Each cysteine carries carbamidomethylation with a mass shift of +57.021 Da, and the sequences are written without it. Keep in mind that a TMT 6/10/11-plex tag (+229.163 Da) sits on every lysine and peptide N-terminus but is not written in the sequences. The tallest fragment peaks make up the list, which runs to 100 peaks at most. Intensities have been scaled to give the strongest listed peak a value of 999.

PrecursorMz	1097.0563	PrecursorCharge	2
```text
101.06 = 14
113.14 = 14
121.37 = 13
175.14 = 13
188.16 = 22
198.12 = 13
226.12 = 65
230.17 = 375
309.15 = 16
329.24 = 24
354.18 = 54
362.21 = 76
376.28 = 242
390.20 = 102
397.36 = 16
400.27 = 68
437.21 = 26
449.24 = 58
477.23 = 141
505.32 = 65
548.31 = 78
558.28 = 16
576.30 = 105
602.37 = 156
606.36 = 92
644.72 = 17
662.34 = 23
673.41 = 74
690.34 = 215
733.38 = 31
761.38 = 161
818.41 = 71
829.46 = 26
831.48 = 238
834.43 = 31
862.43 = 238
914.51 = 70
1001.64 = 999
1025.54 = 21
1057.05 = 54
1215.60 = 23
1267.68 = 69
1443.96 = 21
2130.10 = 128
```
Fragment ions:
| m/z | ion |
|---|---|
| 198.12 | internal-PQ-CO |
| 226.12 | internal-PQ |
| 230.17 | cleaved tag |
| 354.18 | internal-PQQ |
| 362.21 | a1+ |
| 376.28 | y1+ |
| 390.20 | b1+ |
| 449.24 | a2+ |
| 477.23 | b2+ |
| 505.32 | y2+ |
| 548.31 | a3+ |
| 576.30 | b3+ |
| 606.36 | y3+ |
| 690.34 | b4+ |
| 733.38 | a5+ |
| 761.38 | b5+ |
| 831.48 | y5+ |
| 834.43 | a6+ |
| 862.43 | b6+ |
| 914.51 | y6-CH4SO+ |
| 1215.60 | b9+ |
| 1267.68 | y9-CH4SO+ |
Match: CSVNATPQQM(+15.99)PQTEK - confident, 99%
Molecular formula: C85[13C]8H155N23[15N]2O31S2
Theoretical neutral mass: 2192.0971 Da
Error: +0.4 ppm
Matched intensity: 58%
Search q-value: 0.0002
From protein: Presequence protease, mitochondrial (PITRM1, Q5JRX3)
Position in protein: 780-794
Organism: Homo sapiens
Measured neutral mass: 2192.098 Da

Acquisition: Origin (species): Homo sapiens. Peptides were produced with trypsin as the protease. MS instrument: Q Exactive.